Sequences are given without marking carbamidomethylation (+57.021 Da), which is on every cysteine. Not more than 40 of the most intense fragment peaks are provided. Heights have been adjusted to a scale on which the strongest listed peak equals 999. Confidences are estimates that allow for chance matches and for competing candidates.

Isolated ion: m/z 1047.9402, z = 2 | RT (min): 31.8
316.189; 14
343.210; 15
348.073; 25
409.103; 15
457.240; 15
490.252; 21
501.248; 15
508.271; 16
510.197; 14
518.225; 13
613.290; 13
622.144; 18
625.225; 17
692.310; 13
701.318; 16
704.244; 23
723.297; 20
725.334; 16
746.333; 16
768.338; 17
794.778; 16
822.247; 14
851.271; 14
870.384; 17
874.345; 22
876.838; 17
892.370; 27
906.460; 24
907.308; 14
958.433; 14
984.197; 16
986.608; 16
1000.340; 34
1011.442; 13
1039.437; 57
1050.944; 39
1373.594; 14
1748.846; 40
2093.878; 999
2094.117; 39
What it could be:
1. EADGHAAAFLICDCCGATR [tentative]
Assignments: 510.197 b5, 723.297 b8, 870.384 b9, 1039.437 precursor-NH3 2+

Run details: Organism of origin: Caulobacter vibrioides NA1000. Conditions of this sample: strain: NA1000; medium: PYE. Digested with trypsin. The instrument used was timsTOF Pro.